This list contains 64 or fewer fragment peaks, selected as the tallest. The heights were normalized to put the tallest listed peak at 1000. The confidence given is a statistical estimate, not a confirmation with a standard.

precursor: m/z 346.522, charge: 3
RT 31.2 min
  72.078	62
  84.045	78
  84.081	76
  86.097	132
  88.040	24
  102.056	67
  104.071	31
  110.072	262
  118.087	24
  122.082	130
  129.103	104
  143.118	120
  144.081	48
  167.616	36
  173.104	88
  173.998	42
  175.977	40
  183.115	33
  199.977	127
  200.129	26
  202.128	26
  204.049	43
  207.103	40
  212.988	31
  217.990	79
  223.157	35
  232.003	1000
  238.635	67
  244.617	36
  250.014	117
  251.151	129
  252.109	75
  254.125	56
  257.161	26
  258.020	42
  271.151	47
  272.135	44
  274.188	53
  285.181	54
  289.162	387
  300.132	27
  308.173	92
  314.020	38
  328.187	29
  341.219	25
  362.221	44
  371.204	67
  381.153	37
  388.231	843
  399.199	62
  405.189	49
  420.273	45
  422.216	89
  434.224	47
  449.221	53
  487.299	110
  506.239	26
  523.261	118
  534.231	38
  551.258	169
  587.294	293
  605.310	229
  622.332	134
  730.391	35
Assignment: GLHNEVNRV (0.99)
Mods: none | Monoisotopic mass: 1036.5414 Da | Intensity explained: 37% | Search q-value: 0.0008 | Protein: Ubiquitin carboxyl-terminal hydrolase 2 (USP2, O75604) | Protein positions: 368-376 | Taxon: Homo sapiens | Order not fixed by the main ion series: G1-L2
Assigned peaks: 84.045 is Imm-E-H2O | 86.097 is Imm-L/I | 102.056 is Imm-E | 110.072 is Imm-H | 118.087 is y(1) | 143.118 is a(2) | 257.161 is y(2)-NH3 | 274.188 is y(2) | 308.173 is b(3) | 371.204 is y(3)-NH3 | 381.153 is int. HNE | 388.231 is y(3) | 405.189 is b(4)-NH3 | 422.216 is b(4) | 434.224 is y(7)^2 | 487.299 is y(4) | 523.261 is a(5) | 534.231 is b(5)-NH3 | 551.258 is b(5) | 730.391 is y(6)

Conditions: Sample organism: Homo sapiens. Sample conditions: extract: MHC class I immunoprecipitated peptides. The spectra come from peptides that were not subjected to protease digestion. Acquired on orbitrap.